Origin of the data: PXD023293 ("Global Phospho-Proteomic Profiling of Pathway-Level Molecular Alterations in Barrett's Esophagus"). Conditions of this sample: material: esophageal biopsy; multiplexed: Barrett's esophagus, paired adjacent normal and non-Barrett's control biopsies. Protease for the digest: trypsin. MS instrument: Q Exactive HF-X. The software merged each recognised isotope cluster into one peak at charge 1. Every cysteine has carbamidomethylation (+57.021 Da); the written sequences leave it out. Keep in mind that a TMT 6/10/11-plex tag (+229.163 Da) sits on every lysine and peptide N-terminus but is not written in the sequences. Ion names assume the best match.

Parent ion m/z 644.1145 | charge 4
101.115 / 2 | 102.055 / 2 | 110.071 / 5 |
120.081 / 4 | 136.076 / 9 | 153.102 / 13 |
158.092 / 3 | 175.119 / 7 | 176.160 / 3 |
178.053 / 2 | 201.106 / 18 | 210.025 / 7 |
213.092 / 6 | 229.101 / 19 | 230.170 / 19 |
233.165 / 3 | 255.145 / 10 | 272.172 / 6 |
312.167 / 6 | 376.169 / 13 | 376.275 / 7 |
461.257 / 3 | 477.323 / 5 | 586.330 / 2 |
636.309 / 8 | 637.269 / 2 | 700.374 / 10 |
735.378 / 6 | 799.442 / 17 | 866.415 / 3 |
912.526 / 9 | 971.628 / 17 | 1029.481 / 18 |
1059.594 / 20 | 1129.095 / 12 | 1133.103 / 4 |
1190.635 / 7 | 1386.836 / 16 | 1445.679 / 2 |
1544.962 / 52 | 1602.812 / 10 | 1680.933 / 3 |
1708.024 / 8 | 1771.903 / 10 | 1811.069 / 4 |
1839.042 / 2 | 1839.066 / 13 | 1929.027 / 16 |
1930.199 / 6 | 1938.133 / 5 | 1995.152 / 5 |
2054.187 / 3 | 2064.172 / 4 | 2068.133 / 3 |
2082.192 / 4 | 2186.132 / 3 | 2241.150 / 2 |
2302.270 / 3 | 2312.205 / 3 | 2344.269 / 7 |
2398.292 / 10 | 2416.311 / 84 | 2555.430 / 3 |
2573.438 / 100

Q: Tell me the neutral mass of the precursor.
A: 2572.429 Da [(m/z − 1.00728) × 4].

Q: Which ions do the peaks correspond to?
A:
m/z 175.119: y1
m/z 272.172: y2
m/z 636.309: y6
m/z 735.378: y7
m/z 866.415: y8
m/z 1029.481: y9
m/z 1602.812: y12
m/z 971.628: b5
m/z 1544.962: b8
m/z 1708.024: b9
m/z 1839.066: b10
m/z 1938.133: b11
m/z 1995.152: b12
m/z 2082.192: b13
m/z 2302.270: b15
m/z 158.092: y1-NH3
m/z 255.145: y2-NH3
m/z 312.167: y3-NH3
m/z 2064.172: b13-H2O
m/z 1811.069: a10
m/z 2054.187: a13
m/z 2573.438: parent
m/z 136.076: immonium Y
m/z 230.170: intact tag

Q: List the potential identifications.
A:
  GVKIDKTDYMVGSYGPR (confidence 0.99)

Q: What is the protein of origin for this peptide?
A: Rho GDP-dissociation inhibitor 1 (ARHGDIA, P52565), residues 136 to 152.

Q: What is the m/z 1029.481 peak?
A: The ion y9 gives the peak at m/z 1029.481; it corresponds to the last 9 residues (YMVGSYGPR), charge 1+.

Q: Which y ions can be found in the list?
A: y1, y2, y6, y7, y8, y9 and y12.

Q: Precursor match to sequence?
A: With a calculated m/z of 644.1146, the error comes to -0.1 ppm.